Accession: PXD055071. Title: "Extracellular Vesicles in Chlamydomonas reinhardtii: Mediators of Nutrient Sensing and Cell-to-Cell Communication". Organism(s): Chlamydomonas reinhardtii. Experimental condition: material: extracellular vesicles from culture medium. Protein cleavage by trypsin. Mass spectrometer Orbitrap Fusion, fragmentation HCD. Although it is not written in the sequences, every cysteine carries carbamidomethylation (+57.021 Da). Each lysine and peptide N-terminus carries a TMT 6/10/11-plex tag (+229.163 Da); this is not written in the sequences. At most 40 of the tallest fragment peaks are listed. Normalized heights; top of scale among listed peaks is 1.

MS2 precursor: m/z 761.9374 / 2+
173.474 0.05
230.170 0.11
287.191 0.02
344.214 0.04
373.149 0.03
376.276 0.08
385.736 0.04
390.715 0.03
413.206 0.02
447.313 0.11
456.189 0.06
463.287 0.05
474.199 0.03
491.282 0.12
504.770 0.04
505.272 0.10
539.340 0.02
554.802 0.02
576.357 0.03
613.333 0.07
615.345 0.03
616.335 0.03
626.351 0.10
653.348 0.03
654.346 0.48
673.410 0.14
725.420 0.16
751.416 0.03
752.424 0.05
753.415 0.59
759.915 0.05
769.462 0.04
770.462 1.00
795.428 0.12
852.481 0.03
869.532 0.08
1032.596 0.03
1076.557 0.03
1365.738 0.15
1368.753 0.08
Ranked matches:
1) GGFYVPPEAK (almost certain, 99%)
Error: +0.4 ppm
Bonds covered: 9 of 9
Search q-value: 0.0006
Protein's organism: Chlamydomonas reinhardtii
Precursor neutral mass: 1521.860 Da
Fragment matches: 770.462 y5, 753.415 b5, 654.346 b4, 725.420 a5, 673.410 y4, 491.282 b3, 230.170 cleaved tag, 447.313 y2, 626.351 a4, 869.532 y6, 376.276 y1, 463.287 a3, 385.736 y5 2+, 344.214 b2, 1076.557 b8, 1032.596 y7, 576.357 y3, 287.191 b1